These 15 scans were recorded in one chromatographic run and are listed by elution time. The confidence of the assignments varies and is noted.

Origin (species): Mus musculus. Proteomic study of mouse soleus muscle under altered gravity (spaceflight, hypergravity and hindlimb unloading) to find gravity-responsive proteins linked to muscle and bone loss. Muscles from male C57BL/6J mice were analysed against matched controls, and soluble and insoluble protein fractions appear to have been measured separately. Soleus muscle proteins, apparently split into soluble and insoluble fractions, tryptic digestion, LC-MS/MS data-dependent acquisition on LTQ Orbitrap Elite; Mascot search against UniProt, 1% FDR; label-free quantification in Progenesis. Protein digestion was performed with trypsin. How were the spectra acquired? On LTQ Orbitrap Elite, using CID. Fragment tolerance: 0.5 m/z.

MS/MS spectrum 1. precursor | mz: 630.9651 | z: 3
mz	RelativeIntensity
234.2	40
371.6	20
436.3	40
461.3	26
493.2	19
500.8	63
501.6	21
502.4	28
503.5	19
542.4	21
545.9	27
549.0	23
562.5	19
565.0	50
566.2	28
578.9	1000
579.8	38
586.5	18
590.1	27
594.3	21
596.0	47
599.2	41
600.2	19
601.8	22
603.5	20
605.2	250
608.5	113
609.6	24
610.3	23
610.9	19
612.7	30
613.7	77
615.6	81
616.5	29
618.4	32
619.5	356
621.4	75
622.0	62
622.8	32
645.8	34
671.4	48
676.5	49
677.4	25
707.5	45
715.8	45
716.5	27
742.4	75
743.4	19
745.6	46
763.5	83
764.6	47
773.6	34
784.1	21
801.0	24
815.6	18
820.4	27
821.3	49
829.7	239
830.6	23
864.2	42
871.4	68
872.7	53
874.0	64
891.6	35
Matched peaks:
ion	m/z
b14^2+	829.7
b10^2+	608.5
y7	763.5
b6	742.4
b7	871.4
b8^2+	500.8
y6	676.5
b5	671.4
y7 isotope	764.6
b12^2+	715.8
y2	234.2
y8	891.6
y4	461.3
y6 isotope	677.4
b6 isotope	743.4
Assignment: [Carbamidomethyl]-RQAEEAEEQSNTNLSK, low or RQAE[Carbamidomethyl]EAEEQSNTNLSK, very low
The peaks do not settle the modification site.
Observed mass: 1889.873 Da

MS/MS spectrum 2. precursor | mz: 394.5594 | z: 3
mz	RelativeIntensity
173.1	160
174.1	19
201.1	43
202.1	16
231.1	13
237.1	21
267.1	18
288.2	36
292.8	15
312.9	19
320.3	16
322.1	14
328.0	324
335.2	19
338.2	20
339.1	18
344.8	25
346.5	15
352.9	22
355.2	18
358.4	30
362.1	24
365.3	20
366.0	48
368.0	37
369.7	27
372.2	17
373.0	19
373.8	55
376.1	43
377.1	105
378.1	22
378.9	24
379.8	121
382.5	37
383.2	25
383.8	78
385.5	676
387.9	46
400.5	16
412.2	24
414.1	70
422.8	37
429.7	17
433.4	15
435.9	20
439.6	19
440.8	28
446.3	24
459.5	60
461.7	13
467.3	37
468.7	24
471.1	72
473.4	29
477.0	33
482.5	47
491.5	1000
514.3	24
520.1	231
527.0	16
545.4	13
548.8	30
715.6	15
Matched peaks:
ion	m/z
y7^2+	491.5
y7^3+	328.0
a2	173.1
b2	201.1
y6^2+	422.8
b4	467.3
y2	288.2
y5^2+	358.4
y3	473.4
Assignment: SIHELEK[Carbamidomethyl]IR, low
Observed mass: 1180.656 Da

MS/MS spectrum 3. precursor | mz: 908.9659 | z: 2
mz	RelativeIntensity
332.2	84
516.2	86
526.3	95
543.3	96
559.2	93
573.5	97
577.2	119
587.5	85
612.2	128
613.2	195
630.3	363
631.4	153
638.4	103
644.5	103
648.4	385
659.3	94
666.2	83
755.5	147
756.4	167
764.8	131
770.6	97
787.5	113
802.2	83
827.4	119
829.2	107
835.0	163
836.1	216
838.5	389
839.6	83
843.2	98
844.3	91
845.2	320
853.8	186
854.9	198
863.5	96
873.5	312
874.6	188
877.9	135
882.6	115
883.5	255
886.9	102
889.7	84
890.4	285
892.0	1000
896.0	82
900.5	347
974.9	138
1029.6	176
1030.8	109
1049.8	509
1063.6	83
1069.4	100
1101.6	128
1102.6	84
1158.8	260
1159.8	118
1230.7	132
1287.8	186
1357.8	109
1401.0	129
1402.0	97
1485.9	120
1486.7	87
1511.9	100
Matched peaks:
ion	m/z
y9	1158.8
y7-NH3	883.5
y10	1287.8
y8	1029.6
y6-NH3	755.5
y11	1401.0
b12	1485.9
y9 isotope	1159.8
y8 isotope	1030.8
b11	1357.8
y13^2+	829.2
y5	644.5
y12-NH3	1511.9
b6-H2O	770.6
y11 isotope	1402.0
y4	573.5
b5	659.3
b12 isotope	1486.7
y2	332.2
Assignment: C[Carbamidomethyl]KQLEEEQQALQK[Carbamidomethyl]K, medium
Observed mass: 1815.917 Da

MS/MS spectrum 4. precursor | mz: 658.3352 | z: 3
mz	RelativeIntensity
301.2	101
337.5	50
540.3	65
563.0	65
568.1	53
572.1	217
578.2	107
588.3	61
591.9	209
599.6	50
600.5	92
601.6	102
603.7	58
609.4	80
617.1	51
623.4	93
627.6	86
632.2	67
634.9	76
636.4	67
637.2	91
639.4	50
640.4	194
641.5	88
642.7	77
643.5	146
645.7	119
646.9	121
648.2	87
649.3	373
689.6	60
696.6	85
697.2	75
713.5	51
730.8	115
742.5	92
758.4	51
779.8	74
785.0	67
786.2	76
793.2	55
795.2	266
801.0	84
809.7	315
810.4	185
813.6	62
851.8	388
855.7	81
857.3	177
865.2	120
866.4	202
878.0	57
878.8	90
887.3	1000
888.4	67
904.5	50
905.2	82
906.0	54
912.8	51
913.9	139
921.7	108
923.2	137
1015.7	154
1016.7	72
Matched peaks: -
Assignment: unidentified
Observed mass: 1971.984 Da

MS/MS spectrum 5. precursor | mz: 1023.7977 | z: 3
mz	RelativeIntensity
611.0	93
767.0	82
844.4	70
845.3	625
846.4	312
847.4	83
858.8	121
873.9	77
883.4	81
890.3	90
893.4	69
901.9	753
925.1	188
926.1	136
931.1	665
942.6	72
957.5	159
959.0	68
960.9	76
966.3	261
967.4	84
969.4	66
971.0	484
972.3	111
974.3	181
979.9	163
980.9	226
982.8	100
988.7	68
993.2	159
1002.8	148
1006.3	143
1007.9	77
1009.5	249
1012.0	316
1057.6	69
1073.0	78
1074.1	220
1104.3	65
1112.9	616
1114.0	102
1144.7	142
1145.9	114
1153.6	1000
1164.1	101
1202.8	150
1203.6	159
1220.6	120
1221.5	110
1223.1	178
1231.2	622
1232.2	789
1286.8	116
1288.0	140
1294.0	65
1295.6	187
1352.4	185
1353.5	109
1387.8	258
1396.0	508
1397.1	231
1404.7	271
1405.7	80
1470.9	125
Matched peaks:
ion	m/z
y24^3+	931.1
y7	845.3
y21^2+	1231.2
b19^2+	1112.9
y24^2+	1396.0
y7 isotope	846.4
y12	1404.7
y16^2+	966.3
b16^2+	925.1
y22^2+	1295.6
y23^2+	1352.4
y25^3+	979.9
y20^2+	1202.8
y10	1220.6
y10 isotope	1221.5
y13^2+	767.0
y12 isotope	1405.7
y18^2+	1073.0
Assignment: MFSNQGVC[Carbamidomethyl]TLEIRKPSPYDGGTYC[Carbamidomethyl]C[Carbamidomethyl]K via the M+1 peak, low or MFSNQGVC[Carbamidomethyl]TLEIR[Deamidated]KPSPYDGGTYC[Carbamidomethyl]C[Carbamidomethyl]K, very low
Deamidation and a 13C precursor both add about 1 Da.
Observed mass: 3068.371 Da (M+1 peak)

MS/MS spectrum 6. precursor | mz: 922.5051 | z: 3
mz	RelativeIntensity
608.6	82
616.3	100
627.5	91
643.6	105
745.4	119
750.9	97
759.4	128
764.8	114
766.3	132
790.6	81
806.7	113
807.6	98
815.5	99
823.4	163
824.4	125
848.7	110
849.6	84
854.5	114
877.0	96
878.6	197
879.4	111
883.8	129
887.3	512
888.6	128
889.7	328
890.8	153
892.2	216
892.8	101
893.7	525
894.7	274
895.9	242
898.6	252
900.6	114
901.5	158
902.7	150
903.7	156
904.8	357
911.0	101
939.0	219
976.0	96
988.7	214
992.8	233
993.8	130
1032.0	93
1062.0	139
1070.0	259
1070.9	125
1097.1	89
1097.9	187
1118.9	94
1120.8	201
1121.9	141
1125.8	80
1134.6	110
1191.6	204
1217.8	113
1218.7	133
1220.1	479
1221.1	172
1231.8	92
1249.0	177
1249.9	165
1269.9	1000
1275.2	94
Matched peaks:
ion	m/z
y24^2+	1269.9
y9	893.7
b16^2+	887.3
y23^2+	1220.1
b8 or y25^3+	889.7
y9 isotope	894.7
y10	992.8
y19^2+	988.7
y11	1120.8
b20^2+	1097.9
y12	1249.0
y12 isotope	1249.9
y11 isotope	1121.9
y10 isotope	993.8
y17^2+	888.6
y8	806.7
y7	643.6
y12-NH3	1231.8
b6	627.5
b7	790.6
Assignment: VKVGNEYVTKGQN[Deamidated]VQQVSYAIGALAK, low or VKVGNEYVTKGQ[Deamidated]NVQQVSYAIGALAK, very low
The peaks do not settle the modification site.
Observed mass: 2764.493 Da

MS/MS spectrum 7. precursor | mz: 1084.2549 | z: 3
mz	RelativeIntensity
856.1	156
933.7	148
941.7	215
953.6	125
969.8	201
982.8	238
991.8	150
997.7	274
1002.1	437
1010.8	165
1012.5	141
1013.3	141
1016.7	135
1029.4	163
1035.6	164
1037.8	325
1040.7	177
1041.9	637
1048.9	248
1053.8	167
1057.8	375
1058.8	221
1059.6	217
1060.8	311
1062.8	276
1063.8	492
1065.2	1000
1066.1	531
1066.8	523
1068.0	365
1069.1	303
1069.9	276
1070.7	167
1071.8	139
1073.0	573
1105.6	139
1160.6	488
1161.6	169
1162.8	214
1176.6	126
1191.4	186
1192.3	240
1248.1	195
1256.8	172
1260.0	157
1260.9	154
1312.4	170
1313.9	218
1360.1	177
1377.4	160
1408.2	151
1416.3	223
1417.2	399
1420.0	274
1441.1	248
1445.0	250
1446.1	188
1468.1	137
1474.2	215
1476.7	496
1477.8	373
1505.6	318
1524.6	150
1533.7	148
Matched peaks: -
Assignment: not identified
Observed mass: 3249.743 Da

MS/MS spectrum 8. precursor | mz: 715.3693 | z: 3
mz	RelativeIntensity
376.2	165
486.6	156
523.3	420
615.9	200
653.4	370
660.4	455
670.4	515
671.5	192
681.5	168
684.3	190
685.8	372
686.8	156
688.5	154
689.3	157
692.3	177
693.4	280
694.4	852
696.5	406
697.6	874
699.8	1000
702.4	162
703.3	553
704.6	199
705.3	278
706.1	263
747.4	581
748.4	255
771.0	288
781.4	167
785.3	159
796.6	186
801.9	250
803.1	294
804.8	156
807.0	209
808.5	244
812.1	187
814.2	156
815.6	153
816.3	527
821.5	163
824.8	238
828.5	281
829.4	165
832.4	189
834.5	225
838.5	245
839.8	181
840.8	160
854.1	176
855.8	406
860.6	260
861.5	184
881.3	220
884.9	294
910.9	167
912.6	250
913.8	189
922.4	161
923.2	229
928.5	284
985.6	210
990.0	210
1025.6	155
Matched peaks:
ion	m/z
y6	747.4
y5	660.4
y4	523.3
y16^3+	653.4
y7	860.6
y6 isotope	748.4
b8	912.6
y7 isotope	861.5
y3	376.2
y15^2+	922.4
b9	1025.6
Assignment: VSIPRDIMIEELSHFSNR via the M+1 peak, fairly high
Observed mass: 2143.086 Da (M+1 peak)

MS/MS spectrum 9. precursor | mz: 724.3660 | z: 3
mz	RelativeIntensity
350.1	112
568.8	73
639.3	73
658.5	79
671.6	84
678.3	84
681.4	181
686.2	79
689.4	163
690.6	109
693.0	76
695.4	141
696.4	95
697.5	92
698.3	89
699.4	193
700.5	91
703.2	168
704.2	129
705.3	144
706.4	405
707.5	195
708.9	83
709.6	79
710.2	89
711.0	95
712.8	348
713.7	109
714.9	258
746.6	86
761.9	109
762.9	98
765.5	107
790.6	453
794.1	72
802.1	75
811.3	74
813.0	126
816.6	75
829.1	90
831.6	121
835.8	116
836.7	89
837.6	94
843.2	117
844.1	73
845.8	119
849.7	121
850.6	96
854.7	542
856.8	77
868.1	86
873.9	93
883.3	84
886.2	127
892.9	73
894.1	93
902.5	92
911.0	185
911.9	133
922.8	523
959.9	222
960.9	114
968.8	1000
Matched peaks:
ion	m/z
y16^2+	968.8
y14^2+	854.7
y13^2+	790.6
y5-NH3	699.4
y15^2+	911.0
y11^2+	689.4
y6	831.6
b3	350.1
y7	902.5
y5-NH3 isotope	700.5
b6	678.3
Assignment: AYDLQSDAIYKADLEWLR via the M+1 peak, fairly high
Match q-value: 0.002
Observed mass: 2170.076 Da (M+1 peak)

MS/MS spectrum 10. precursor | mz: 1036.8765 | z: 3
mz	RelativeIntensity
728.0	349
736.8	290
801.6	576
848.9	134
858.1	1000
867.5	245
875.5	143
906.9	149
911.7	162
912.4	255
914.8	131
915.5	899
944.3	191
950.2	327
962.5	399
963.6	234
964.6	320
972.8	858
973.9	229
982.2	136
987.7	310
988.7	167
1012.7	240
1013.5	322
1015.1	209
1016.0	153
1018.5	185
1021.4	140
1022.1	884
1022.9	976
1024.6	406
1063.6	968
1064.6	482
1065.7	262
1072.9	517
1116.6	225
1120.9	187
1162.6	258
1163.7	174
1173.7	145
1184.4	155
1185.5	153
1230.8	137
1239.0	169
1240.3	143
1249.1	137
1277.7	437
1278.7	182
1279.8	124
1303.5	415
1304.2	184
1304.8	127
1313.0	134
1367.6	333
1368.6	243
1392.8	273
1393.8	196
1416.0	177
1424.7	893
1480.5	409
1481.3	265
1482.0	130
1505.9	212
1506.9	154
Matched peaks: -
Assignment: no confident match
Observed mass: 3107.608 Da

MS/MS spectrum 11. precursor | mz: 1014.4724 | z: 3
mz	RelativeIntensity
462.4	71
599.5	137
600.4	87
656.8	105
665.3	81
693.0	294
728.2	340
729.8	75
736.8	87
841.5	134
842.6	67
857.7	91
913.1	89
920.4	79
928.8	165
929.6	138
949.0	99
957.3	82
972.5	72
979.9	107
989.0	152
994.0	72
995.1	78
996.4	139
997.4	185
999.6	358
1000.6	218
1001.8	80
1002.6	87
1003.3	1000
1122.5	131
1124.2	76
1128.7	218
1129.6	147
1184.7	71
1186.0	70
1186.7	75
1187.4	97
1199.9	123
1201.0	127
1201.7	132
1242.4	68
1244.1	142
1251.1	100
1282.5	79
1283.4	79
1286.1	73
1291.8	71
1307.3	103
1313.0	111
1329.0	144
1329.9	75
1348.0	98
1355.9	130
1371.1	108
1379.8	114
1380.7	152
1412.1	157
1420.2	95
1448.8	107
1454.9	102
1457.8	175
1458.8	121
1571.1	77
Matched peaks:
ion	m/z
y9	999.6
y10	1128.7
y9 isotope	1000.6
y13	1457.8
y10 isotope	1129.6
y5	599.5
y7	841.5
b9	1201.7
y20^2+	1122.5
y13 isotope	1458.8
b14^2+	857.7
y14	1571.1
b9-NH3	1184.7
y4	462.4
y7 isotope	842.6
Assignment: [Carbamidomethyl]-QVEQEKC[Carbamidomethyl]ELQAALEEAEASLEHEEGK, low or QVE[Carbamidomethyl]QEKC[Carbamidomethyl]ELQAALEEAEASLEHEEGK, very low or QVE[Carbamidomethyl]QEKC[Carbamidomethyl]EIQAALEEAEASLEHEEGK, very low or QVEQE[Carbamidomethyl]KC[Carbamidomethyl]ELQAALEEAEASLEHEEGK, very low
Observed mass: 3040.395 Da

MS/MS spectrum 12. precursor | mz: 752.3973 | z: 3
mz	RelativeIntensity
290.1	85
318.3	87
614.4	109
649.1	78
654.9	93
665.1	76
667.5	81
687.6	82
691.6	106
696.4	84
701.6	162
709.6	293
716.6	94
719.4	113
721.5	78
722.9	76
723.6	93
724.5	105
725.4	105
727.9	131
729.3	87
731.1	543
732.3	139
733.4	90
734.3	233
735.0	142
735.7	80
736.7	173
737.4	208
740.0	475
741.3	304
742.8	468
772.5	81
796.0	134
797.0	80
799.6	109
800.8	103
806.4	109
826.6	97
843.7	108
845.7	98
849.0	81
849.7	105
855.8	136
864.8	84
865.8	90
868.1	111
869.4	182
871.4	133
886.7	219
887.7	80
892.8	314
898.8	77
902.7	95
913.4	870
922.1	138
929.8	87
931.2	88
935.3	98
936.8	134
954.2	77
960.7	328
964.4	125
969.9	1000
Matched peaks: -
Assignment: unknown
Observed mass: 2254.170 Da

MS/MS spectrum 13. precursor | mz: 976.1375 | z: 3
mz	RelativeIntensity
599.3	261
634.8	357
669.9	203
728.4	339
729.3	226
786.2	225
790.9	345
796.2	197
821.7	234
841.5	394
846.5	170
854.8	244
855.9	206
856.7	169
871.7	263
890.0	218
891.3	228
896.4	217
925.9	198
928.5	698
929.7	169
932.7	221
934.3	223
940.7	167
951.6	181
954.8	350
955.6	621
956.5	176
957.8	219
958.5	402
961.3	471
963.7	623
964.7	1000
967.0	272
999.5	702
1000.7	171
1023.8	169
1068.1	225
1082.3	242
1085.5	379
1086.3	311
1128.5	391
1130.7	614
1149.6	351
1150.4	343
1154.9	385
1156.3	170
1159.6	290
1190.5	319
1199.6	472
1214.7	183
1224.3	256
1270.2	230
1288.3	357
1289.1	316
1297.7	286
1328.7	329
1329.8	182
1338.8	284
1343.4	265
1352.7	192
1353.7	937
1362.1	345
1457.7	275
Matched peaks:
ion	m/z
y9	999.5
y8	928.5
y11	1199.6
y7	841.5
y10	1128.5
b9 or y20^2+	1085.5
y21^2+	1149.6
b24^2+	1362.1
y6	728.4
y12	1328.7
b12-NH3	1338.8
y13	1457.7
y5	599.3
y15^2+	821.7
y14^2+	786.2
b24-H2O^2+	1352.7
y12 isotope	1329.8
y9 isotope	1000.7
Assignment: QIEQEKSELQAALEEAEASLEHEEGK via the M+1 peak, very low or Q[Deamidated]IEQEKSELQAALEEAEASLEHEEGK, very low or QIEQ[Deamidated]EKSELQAALEEAEASLEHEEGK, very low
Observed mass: 2925.391 Da (M+1 peak)

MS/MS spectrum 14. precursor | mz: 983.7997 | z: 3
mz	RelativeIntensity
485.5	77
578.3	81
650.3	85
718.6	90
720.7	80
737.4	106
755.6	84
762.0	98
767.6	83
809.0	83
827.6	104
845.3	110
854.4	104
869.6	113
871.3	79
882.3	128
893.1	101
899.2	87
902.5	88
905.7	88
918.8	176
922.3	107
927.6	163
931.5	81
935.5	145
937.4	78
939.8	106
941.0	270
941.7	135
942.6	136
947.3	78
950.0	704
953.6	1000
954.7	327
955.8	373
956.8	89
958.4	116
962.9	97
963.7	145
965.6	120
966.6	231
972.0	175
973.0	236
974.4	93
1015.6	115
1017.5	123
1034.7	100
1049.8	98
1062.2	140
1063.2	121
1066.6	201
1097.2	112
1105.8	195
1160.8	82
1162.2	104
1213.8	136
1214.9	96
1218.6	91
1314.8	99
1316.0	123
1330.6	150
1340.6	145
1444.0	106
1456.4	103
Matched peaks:
ion	m/z
y20^2+	1105.8
y16^2+	918.8
y19^2+	1062.2
y8	882.3
b10	1015.6
y21^2+	1162.2
b8	827.6
b19^2+	1034.7
y22^2+	1218.6
Assignment: SAILEILSSTVEDSGQYNC[Carbamidomethyl]YIEN[Deamidated]ASGK, very low or SAILEILSSTVEDSGQ[Deamidated]YNC[Carbamidomethyl]YIENASGK, very low or SAILEILSSTVEDSGQYNC[Carbamidomethyl]YIENASGK via the M+1 peak, very low
Observed mass: 2948.377 Da

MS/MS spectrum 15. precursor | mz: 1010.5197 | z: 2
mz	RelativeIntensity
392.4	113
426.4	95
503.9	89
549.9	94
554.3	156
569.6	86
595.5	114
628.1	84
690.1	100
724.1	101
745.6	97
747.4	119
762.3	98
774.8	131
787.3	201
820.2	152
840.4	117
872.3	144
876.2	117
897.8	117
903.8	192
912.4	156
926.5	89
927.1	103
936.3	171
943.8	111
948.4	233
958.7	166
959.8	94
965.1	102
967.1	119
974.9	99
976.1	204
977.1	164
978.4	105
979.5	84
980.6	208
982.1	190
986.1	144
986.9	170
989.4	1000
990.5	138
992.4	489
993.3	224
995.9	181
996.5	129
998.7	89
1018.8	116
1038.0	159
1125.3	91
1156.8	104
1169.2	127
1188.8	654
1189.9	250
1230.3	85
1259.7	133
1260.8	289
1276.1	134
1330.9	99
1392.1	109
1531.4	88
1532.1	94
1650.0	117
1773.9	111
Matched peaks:
ion	m/z
y11	1188.8
y11 isotope	1189.9
y8	903.8
b8-NH3	872.3
y12	1259.7
y9	1018.8
Assignment: [Carbamyl]-NLTEEMAGLDETIAKLTK, very low
Observed mass: 2019.025 Da